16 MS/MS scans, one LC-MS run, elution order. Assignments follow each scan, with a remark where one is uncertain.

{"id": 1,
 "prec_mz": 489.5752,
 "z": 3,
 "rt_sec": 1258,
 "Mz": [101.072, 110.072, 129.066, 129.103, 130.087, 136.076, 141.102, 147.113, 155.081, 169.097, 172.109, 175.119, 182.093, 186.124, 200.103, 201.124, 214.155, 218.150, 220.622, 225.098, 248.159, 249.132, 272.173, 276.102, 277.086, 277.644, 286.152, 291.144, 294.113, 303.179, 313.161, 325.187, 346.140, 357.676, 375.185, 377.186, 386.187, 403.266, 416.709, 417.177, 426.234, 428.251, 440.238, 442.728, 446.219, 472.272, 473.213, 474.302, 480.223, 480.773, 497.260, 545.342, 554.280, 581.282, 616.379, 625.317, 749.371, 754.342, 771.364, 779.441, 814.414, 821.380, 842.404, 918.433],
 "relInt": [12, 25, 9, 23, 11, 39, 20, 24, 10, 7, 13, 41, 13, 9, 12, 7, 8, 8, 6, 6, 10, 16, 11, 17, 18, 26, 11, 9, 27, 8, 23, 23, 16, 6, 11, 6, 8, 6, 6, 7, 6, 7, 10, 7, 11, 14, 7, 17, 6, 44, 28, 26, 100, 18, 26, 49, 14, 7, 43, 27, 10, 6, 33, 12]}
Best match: K(cam)LEGGGDGAAGGGAHR
ID confidence: leaning, 80%
Runners-up: (cam)-KLEGGGDGAAGGGAHR (doubtful, 5%)
Matched peaks for the first candidate:
int(GA-28)	101.072
imm H	110.072
int(GA)	129.066
b2-18^2+	141.102
y1	175.119
int(GAA)	200.103
y4^2+	220.622
y5^2+	249.132
y6^2+	277.644
y7^2+	313.161
b7^2+	357.676
b8^2+	386.187
b3	428.251
y4	440.238
y5	497.260
y6	554.280
y7	625.317
b8-17	754.342
b8	771.364
b9	842.404

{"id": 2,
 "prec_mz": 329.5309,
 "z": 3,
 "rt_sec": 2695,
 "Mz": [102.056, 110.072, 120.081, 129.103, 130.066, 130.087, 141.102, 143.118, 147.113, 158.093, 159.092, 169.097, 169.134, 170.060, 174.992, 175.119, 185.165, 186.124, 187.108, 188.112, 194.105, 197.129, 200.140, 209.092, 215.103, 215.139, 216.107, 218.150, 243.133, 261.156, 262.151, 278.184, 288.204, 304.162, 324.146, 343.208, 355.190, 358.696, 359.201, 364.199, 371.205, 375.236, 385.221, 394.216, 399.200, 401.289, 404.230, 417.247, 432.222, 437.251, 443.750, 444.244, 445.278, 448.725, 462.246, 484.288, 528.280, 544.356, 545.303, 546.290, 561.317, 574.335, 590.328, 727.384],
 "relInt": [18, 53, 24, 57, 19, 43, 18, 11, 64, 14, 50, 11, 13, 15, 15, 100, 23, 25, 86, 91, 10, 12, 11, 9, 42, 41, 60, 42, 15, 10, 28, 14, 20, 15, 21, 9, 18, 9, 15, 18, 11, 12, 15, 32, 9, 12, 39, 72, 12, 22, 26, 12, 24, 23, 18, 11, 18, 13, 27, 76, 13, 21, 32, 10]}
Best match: LNK(cam)AVWAK
ID confidence: leaning, 70%
Runners-up: none found
Matched peaks:
y1-18	129.103
y1-17	130.087
y1	147.113
imm W	159.092
y3-17^2+	194.105
a2	200.140
y2	218.150
b6^2+	385.221
y3	404.230
y7^2+	437.251
b4	484.288
y5	574.335

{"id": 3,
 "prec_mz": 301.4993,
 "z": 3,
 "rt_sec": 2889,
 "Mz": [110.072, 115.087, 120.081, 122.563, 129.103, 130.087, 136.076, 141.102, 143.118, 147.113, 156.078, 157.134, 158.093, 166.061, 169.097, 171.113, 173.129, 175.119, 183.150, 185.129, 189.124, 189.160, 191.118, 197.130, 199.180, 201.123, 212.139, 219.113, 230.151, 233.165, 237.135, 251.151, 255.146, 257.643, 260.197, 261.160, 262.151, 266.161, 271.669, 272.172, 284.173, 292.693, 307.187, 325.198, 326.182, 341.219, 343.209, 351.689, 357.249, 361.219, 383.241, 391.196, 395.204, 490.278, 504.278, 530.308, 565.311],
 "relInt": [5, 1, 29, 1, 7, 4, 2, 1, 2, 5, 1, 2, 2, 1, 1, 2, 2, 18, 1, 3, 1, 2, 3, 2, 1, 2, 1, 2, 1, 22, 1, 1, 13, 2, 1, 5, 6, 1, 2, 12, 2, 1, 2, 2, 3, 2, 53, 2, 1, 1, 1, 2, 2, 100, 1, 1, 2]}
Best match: SLHGFVSR
ID confidence: confident, 98%
Runners-up: none found
Mass error: -1.0 ppm; Share of listed intensity explained: 65%
Matched peaks:
imm H	110.072
imm F	120.081
y1-17	158.093
a2	173.129
y1	175.119
b2	201.123
int(LH)	251.151
y2	262.151
y3-18	343.209
y6^2+	351.689
y3	361.219
int(GFVS)	391.196
b4	395.204
y4-18	490.278
y5	565.311

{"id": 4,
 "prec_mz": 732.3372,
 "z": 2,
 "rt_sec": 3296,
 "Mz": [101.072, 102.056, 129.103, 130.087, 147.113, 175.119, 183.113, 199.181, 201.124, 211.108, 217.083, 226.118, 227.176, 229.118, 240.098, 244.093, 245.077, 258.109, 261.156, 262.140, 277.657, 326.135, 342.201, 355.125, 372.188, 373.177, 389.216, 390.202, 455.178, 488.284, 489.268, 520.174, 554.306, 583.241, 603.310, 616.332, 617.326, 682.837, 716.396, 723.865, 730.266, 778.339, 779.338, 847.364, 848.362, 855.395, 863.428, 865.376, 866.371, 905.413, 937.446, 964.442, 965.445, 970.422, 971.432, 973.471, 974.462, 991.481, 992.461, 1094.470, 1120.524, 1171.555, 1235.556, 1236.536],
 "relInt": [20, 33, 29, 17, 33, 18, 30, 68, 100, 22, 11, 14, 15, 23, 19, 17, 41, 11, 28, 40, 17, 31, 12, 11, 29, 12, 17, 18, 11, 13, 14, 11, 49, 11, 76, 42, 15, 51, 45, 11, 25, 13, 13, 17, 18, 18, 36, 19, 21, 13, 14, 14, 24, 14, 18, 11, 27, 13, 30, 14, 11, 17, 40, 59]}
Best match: EVDEQM(ox)INVQN(deam)K
ID confidence: tentative, 40%
Runners-up: EVDEQM(ox)LNVQN(deam)K (tentative, 40%); EVDEQM(ox)IN(deam)VQNK (doubtful, 15%); EVDEQM(ox)INVQ(deam)NK (doubtful, 5%)
Matched peaks for the first candidate:
imm Q	101.072
a1	102.056
y1-18	129.103
y1-17	130.087
y1	147.113
a2	201.124
b2-18	211.108
int(DE-28)	217.083
b2	229.118
int(EQ-18)	240.098
int(QN(deam))	244.093
int(DE)	245.077
int(EQ)	258.109
y2	262.140
b3-18	326.135
y3-18	372.188
y3-17	373.177
y3	390.202
b4-18	455.178
y4	489.268
int(DEQM(ox))	520.174
b5-18	583.241
y5	603.310
y6	716.396
b6-18	730.266
y7	863.428
y8-17	974.462
y8	991.481
y9	1120.524
y10-64	1171.555
y10	1235.556

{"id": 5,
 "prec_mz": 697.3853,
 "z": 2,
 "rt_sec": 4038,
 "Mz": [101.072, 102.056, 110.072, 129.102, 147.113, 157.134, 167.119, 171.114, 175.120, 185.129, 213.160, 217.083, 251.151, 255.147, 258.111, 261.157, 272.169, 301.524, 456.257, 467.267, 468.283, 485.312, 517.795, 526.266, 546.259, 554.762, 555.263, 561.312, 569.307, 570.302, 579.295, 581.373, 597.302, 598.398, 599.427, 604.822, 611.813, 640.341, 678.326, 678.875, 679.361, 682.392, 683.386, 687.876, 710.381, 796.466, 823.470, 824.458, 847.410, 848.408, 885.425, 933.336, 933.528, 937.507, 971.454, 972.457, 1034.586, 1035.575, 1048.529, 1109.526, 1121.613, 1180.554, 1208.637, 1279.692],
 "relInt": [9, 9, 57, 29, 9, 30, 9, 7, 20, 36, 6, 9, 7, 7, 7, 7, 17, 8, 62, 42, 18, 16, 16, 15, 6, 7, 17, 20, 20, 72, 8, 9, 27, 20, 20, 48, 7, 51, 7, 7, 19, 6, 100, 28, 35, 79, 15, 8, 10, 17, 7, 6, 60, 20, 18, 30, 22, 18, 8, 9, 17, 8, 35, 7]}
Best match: IASSTHLLNPSPR picked at isotope +1
ID confidence: confident, 99%
Runners-up: none found
Share of listed intensity explained: 71%
Matched peaks:
imm H	110.072
a2	157.134
b2-18	167.119
y1	175.120
b2	185.129
int(HL)	251.151
y2-17	255.147
y2	272.169
y4	456.257
y8^2+	467.267
b10^2+	517.795
b11^2+	561.312
a6	569.307
y5	570.302
b6-18	579.295
b6	597.302
y11^2+	604.822
y12^2+	640.341
a7	682.392
y6	683.386
precursor-18^2+	687.876
b7	710.381
y7	796.466
b8	823.470
y8	933.528
b9	937.507
y9	1034.586
b11	1121.613
y11	1208.637
y12	1279.692

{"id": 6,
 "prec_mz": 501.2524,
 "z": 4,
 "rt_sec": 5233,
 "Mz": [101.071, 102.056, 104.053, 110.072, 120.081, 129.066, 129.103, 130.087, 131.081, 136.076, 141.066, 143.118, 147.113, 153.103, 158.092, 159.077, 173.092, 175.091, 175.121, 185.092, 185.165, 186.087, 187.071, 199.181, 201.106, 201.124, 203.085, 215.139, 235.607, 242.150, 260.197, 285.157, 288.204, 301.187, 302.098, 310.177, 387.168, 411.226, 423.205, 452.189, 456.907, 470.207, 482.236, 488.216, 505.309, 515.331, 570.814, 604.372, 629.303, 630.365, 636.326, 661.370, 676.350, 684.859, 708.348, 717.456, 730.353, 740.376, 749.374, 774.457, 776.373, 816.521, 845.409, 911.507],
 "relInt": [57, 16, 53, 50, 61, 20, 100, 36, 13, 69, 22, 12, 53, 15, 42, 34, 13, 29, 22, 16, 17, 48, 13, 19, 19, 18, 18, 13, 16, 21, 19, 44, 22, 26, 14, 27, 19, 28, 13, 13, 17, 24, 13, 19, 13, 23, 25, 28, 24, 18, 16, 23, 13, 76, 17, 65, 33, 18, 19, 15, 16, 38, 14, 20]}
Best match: MATTTQPMTQHLHITYK
ID confidence: confident, 99%
Runners-up: none found
Mass error: -0.4 ppm; Share of listed intensity explained: 46%
Matched peaks:
imm Q	101.071
imm M	104.053
imm H	110.072
y1-18	129.103
y1-17	130.087
imm Y	136.076
y1	147.113
a2	175.091
b2	203.085
y2	310.177
b4-18	387.168
y3	411.226
y11^3+	456.907
b5-18	488.216
y9^2+	570.814
y10^2+	636.326
y5	661.370
y11-17^2+	676.350
y11^2+	684.859
int(PMTQHL)	708.348
y12-17^2+	740.376
y6	774.457
y7	911.507

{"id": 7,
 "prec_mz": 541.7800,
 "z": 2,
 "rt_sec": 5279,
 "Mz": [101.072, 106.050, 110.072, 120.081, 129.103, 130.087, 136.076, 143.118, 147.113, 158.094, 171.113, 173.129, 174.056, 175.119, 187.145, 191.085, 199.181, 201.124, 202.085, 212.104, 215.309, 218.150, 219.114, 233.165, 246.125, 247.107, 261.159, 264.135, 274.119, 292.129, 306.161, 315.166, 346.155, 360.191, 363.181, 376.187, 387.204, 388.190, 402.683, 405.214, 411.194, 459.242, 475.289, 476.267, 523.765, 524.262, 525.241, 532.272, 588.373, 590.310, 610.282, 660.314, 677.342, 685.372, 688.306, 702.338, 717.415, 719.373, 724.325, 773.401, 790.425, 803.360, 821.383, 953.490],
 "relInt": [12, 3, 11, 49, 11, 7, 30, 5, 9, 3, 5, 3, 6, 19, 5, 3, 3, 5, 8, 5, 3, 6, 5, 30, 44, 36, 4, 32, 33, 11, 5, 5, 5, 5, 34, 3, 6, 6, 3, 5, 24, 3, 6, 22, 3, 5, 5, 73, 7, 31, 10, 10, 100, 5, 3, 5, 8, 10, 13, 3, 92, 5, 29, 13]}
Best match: QYLSNLGMR picked at isotope +1
ID confidence: confident, 99%
Runners-up: none found
Share of listed intensity explained: 60%
Matched peaks:
a1	101.072
imm Y	136.076
int(LG-28)	143.118
y1-17	158.094
int(LG)	171.113
int(LS-28)	173.129
y1	175.119
int(LS)	201.124
a2	264.135
b2-18	274.119
b2	292.129
y2	306.161
int(LSN)	315.166
y3-17	346.155
y3	363.181
b3-18	387.204
b3-17	388.190
b3	405.214
y4-17	459.242
y4	476.267
precursor-18^2+	532.272
y5	590.310
y6-17	660.314
y6	677.342
b6	719.373
y7-17	773.401
y7	790.425
y8	953.490

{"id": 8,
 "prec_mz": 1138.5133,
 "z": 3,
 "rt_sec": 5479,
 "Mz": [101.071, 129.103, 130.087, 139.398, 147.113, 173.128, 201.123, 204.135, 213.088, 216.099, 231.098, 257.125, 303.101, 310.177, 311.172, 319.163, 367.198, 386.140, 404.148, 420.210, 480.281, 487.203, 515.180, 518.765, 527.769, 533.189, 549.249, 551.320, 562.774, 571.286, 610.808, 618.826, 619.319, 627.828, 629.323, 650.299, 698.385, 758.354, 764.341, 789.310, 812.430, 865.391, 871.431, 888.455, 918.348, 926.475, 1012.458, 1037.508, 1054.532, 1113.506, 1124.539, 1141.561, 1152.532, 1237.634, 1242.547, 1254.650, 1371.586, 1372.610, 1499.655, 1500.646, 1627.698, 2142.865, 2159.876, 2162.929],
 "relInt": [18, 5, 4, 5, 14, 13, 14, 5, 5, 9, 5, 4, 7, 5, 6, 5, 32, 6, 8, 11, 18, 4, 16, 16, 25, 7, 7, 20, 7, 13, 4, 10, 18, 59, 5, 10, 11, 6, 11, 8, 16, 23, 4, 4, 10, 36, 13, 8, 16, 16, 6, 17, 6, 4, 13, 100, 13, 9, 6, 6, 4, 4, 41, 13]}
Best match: QEPVKTEM(ox)GPPPSPASTC(cam)SDASSIASSASMPYK picked at isotope +2
ID confidence: tentative, 45%
Runners-up: Q(deam)EPVKTEM(ox)GPPPSPASTC(cam)SDASSIASSASMPYK picked at isotope +1 (doubtful, 15%)
Matched peaks for the first candidate:
a1	101.071
y1-18	129.103
y1-17	130.087
y1	147.113
y2	310.177
y10-18^2+	518.765
y10^2+	527.769
y11-17^2+	562.774
y11^2+	571.286
b7	812.430
y10-17	1037.508
y10	1054.532
y11-17	1124.539
y11	1141.561

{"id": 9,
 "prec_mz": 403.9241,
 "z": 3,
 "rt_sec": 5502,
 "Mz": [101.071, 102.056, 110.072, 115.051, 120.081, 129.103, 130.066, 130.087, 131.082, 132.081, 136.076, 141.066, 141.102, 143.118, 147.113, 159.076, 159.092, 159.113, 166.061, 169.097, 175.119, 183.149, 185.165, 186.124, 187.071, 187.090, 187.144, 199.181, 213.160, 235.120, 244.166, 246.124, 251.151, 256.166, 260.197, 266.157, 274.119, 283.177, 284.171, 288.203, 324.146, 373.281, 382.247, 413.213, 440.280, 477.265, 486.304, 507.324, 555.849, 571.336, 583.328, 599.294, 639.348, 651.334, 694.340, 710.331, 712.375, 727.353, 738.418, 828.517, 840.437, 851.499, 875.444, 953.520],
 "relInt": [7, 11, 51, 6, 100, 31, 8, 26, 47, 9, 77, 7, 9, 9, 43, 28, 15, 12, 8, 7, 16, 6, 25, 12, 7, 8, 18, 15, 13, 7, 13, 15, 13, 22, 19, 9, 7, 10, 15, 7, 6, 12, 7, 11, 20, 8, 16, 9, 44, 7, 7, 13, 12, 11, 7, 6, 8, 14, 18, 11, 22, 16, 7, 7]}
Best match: VPK(cam)VQEVLLK
ID confidence: fairly confident, 90%
Runners-up: none found
Mass error: +1.0 ppm; Share of listed intensity explained: 24%
Matched peaks:
imm Q	101.071
imm E	102.056
y1-18	129.103
y1-17	130.087
y1	147.113
y3^2+	187.144
y2	260.197
y3	373.281
b3	382.247
y8^2+	507.324
y9^2+	555.849
b6	738.418
y7	828.517

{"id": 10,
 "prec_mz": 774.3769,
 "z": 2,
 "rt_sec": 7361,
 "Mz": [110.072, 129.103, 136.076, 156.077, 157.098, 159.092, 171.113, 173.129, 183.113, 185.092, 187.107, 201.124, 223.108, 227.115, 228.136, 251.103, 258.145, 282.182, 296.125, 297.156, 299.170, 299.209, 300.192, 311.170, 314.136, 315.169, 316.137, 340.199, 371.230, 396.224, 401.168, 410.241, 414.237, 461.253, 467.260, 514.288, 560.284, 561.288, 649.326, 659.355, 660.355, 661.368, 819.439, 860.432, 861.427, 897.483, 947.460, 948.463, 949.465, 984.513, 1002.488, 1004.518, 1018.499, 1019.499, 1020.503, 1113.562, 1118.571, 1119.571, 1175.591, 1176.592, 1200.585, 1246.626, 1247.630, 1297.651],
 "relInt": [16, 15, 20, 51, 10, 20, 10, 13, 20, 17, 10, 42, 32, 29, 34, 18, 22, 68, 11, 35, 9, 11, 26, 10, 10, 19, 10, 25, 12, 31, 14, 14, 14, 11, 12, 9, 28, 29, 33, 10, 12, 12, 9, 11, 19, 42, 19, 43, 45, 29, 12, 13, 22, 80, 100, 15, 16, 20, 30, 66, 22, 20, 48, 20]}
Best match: SYPSESPLTYTFR
ID confidence: leaning, 75%
Runners-up: none found
Matched peaks:
imm Y	136.076
a2	223.108
b2	251.103
y11^2+	649.326
y7	897.483
y8	984.513
y9	1113.562
y10	1200.585
y11	1297.651

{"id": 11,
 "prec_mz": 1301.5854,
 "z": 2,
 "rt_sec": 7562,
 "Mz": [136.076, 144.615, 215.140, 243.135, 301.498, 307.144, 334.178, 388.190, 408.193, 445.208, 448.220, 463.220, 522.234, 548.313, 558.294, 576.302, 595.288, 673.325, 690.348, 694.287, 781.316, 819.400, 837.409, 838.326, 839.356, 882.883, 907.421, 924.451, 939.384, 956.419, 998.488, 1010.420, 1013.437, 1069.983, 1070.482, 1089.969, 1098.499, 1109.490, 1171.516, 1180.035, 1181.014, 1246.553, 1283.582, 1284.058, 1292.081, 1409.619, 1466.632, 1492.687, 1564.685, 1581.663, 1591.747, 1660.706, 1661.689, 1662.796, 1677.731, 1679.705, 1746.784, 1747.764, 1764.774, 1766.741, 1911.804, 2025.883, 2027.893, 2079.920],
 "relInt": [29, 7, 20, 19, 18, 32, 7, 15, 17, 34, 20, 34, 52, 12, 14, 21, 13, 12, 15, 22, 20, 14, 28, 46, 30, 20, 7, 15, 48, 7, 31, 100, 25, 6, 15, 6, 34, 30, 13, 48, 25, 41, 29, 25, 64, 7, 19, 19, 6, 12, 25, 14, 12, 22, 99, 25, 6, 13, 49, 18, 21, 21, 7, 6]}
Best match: EIYGLNFSPNGYHVATGSGDNTC(cam)K picked at isotope +1
ID confidence: confident, 99%
Runners-up: none found
Share of listed intensity explained: 84%
Matched peaks:
imm Y	136.076
a2	215.140
b2	243.135
y2	307.144
int(IYG)	334.178
b3-18	388.190
y3	408.193
b4-18	445.208
int(YGLN)	448.220
b4	463.220
y4	522.234
b5-18	558.294
b5	576.302
b6-17	673.325
b6	690.348
y6	694.287
y7	781.316
b7-18	819.400
b7	837.409
y8	838.326
y16^2+	839.356
y17^2+	882.883
b8-17	907.421
b8	924.451
y9	939.384
y18^2+	956.419
y10	1010.420
y19^2+	1013.437
y20^2+	1069.983
y20^2+ iso1	1070.482
y21-17^2+	1089.969
y21^2+	1098.499
y11	1109.490
y22-17^2+	1171.516
y22^2+	1180.035
y12	1246.553
precursor-18^2+	1292.081
y13	1409.619
y14	1466.632
b13	1492.687
b14	1591.747
y16-17	1660.706
b15	1662.796
y16	1677.731
y17-17	1747.764
y17	1764.774
y18	1911.804
y19	2025.883
b20	2079.920

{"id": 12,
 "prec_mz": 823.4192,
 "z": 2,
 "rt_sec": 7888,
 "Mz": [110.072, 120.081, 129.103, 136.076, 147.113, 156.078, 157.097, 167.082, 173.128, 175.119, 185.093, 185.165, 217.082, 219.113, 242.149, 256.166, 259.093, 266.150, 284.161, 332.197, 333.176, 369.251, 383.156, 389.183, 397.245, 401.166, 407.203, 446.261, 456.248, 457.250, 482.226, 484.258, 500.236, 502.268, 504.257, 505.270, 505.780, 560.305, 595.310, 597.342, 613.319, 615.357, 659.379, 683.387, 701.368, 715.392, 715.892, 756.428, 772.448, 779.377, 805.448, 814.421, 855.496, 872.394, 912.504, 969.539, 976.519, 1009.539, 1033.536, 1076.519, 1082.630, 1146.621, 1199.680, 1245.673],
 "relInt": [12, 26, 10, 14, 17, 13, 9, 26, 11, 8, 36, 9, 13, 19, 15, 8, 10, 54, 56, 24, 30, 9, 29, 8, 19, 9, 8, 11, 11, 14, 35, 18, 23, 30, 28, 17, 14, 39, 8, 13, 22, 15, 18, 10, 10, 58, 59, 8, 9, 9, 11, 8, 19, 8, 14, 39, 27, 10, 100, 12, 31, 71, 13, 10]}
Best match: TDPSVLGGM(ox)IVNIGEK
ID confidence: fairly confident, 90%
Runners-up: none found
Mass error: -9.4 ppm; Share of listed intensity explained: 59%
Matched peaks:
y1-18	129.103
y1	147.113
b2	217.082
int(PSV-18)	266.150
int(PSV)	284.161
y3	333.176
b4-18	383.156
int(PSVL)	397.245
b4	401.166
y4	446.261
b5-18	482.226
b5	500.236
y5	560.305
b6-18	595.310
b6	613.319
y6	659.379
y14-64^2+	683.387
y14^2+	715.392
y14^2+ iso1	715.892
y7	772.448
precursor-18^2+	814.421
y8-64	855.496
y10-64	969.539
y9	976.519
y10	1033.536
y11	1146.621
y12	1245.673

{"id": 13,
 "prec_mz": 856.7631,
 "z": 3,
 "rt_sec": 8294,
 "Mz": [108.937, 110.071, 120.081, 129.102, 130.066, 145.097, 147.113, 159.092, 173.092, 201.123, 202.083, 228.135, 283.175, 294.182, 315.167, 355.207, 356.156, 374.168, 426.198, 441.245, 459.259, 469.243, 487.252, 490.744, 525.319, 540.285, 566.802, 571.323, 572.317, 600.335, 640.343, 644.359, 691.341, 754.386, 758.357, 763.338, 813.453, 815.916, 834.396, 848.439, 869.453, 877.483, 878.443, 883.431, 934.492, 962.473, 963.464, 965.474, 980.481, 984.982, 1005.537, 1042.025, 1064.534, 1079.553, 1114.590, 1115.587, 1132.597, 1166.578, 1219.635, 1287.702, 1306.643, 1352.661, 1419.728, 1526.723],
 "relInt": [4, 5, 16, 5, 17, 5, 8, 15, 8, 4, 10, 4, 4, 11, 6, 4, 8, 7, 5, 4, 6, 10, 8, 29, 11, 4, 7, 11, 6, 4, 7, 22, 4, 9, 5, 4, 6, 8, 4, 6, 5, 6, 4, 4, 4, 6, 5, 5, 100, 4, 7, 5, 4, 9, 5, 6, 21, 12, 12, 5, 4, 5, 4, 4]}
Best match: ATNSLINVTQSSWSVPENN(deam)GLHAK
ID confidence: confident, 98%
Runners-up: none found
Mass error: +2.3 ppm; Share of listed intensity explained: 59%
Matched peaks:
imm H	110.071
y1-18	129.102
a2	145.097
y1	147.113
imm W	159.092
b2	173.092
y2-17	201.123
int(NS)	202.083
int(IN)	228.135
int(NSL)	315.167
y3	355.207
b4-18	356.156
b4	374.168
a5	459.259
b5-18	469.243
b5	487.252
y9^2+	490.744
y5	525.319
y10^2+	540.285
b6	600.335
y6	640.343
y7	754.386
b8	813.453
y8	883.431
y9-18	962.473
y9-17	963.464
y9	980.481
y18^2+	984.982
y10	1079.553
y11	1166.578
y12	1352.661
y14	1526.723

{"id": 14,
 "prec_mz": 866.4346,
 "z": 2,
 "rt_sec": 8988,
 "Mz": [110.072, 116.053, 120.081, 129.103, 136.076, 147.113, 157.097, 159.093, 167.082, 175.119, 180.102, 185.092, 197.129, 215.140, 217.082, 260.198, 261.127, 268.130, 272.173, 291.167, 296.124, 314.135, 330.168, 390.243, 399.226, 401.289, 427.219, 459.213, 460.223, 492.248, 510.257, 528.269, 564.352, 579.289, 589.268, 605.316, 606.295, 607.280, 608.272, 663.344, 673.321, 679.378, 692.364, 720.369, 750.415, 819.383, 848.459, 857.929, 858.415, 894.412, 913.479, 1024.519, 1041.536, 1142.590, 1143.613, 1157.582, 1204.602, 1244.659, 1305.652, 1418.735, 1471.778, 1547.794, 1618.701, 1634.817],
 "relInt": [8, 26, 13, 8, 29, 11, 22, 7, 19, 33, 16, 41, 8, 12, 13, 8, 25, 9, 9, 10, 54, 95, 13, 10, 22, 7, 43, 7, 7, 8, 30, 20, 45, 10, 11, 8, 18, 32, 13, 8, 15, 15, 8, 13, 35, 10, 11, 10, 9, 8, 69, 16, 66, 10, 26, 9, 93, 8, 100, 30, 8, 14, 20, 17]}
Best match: PSELTYQYADYLIR
ID confidence: confident, 99%
Runners-up: none found
Mass error: +1.8 ppm; Share of listed intensity explained: 70%
Matched peaks:
imm Y	136.076
a2	157.097
b2-18	167.082
y1	175.119
b2	185.092
int(LT-18)	197.129
int(LT)	215.140
int(SE)	217.082
b3-18	296.124
b3	314.135
int(SEL)	330.168
a4	399.226
y3	401.289
b4	427.219
b5-18	510.257
b5	528.269
y4	564.352
b6-18	673.321
y5	679.378
y6	750.415
b7	819.383
precursor-17^2+	857.929
y7	913.479
y8-17	1024.519
y8	1041.536
y9	1204.602
y10	1305.652
y11	1418.735
y13	1634.817

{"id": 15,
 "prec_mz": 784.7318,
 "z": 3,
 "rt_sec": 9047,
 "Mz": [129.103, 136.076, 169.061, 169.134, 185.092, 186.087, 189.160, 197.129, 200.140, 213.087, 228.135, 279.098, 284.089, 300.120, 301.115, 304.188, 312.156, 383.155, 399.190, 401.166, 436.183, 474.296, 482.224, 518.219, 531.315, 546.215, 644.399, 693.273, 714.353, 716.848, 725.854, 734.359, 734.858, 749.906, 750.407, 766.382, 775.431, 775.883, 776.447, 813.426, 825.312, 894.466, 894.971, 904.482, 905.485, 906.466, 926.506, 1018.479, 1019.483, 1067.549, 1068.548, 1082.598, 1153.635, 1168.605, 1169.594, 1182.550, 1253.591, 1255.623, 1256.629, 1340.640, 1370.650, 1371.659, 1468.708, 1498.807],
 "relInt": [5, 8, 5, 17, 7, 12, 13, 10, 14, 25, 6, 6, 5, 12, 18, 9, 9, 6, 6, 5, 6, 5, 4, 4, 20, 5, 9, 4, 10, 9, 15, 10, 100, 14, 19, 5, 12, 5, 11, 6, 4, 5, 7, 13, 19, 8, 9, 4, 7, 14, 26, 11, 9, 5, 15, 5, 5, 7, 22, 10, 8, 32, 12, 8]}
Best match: GQDYVSTTPTFAGVLVHSDSLR picked at isotope +2
ID confidence: fairly confident, 90%
Runners-up: none found
Share of listed intensity explained: 20%
Matched peaks:
imm Y	136.076
b2-17	169.061
b2	186.087
b3-17	284.089
b3	301.115
b5-17	546.215
y6	714.353
y14^2+	749.906
y14^2+ iso1	750.407
y7	813.426
y17^2+	894.466
y17^2+ iso1	894.971
y8	926.506
y10	1082.598
y11	1153.635
y14	1498.807

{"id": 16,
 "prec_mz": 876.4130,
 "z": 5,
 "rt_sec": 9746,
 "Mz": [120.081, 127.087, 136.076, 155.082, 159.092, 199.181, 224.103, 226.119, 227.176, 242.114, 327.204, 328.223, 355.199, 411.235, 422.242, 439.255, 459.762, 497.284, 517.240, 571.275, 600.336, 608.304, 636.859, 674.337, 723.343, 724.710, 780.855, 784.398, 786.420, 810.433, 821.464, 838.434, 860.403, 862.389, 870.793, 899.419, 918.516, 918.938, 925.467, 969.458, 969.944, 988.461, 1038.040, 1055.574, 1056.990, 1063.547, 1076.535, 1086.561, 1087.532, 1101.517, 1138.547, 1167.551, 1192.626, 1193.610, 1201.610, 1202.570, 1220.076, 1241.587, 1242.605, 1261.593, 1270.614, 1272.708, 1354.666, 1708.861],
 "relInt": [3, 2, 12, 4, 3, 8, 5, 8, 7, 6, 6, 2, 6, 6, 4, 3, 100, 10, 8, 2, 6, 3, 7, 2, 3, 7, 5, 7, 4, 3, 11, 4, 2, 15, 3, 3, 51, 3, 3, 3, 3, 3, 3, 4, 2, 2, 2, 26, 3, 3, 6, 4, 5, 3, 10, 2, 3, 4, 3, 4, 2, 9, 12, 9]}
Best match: GPLGDSHLGEIWVNSPHTASGYYTIYDNETLQADHFNTR picked at isotope +2
ID confidence: fairly confident, 90%
Runners-up: none found
Share of listed intensity explained: 16%
Matched peaks:
imm F	120.081
a2	127.087
imm Y	136.076
b2	155.082
imm W	159.092
y5	674.337
y12^2+	723.343
y13^2+	780.855
y7	860.403
y14^2+	862.389
y15^2+	918.938
y16^2+	969.458
y8	988.461
b11	1076.535
b22^2+	1138.547
b23^2+	1220.076
b24-18^2+	1261.593

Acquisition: A survey of the proteomes of about 100 taxonomically diverse organisms from all kingdoms of life (bacteria, archaea, protists, fungi, plants, animals), measured with one standardized workflow using a microstructured chromatography column. Eukaryotic digests were split into 8 high-pH reversed-phase fractions, while prokaryotes were measured as single runs. The data are used to compare proteome composition across species and to train peptide property prediction. Sample conditions: organism: Gallus gallus; fraction: high-pH fraction 7. The digestion used trypsin. Instrument: Q Exactive, HCD.